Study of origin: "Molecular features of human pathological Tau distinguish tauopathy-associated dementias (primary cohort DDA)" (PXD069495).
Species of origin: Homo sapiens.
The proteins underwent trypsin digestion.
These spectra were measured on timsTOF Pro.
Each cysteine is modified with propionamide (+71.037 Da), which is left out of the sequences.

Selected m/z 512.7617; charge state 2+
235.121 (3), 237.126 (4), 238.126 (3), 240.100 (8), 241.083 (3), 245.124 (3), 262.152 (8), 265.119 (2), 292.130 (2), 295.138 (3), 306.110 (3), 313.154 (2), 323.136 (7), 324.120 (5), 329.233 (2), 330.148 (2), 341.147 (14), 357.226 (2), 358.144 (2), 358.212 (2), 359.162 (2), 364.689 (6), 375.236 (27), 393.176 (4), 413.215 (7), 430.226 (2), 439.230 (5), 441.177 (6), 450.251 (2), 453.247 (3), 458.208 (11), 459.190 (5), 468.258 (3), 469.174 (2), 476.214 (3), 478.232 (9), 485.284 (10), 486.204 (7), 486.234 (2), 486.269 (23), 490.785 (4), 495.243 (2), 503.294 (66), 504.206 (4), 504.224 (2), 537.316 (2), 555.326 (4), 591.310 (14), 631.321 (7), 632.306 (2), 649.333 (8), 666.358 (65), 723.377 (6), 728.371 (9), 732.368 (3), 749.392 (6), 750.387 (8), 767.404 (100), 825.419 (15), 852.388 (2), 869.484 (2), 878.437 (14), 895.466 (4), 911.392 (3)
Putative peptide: EQTYQLSR - firm
Calculated monoisotopic mass: 1023.4985 Da | Matched intensity: 69% | Cleavages seen: 6 of 7 | Protein: Syntaxin-binding protein 1 (STXBP1, P61764) | Residues: 470-477 | Organism: Homo sapiens | Precursor neutral mass: 1023.509 Da | Cleavage: one end was not made by the enzyme | Residues whose order the peaks leave open: S7-R8
Annotation: int. TY-CO (237.126) | b2-H2O (240.100) | b2-NH3 (241.083) | y2-NH3 (245.124) | y2 (262.152) | int. TY (265.119) | int. YQ (292.130) | b3-H2O (341.147) | y3-H2O (357.226) | y3-NH3 (358.212) | b3 (359.162) | y3 (375.236) | int. QTY (393.176) | y7-H2O++ (439.230) | y4-H2O (485.284) | y4-NH3 (486.269) | y4 (503.294) | b4-H2O (504.206) | y5-NH3 (649.333) | y5 (666.358) | y6-H2O (749.392) | y6-NH3 (750.387) | y6 (767.404) | y7-NH3 (878.437) | y7 (895.466)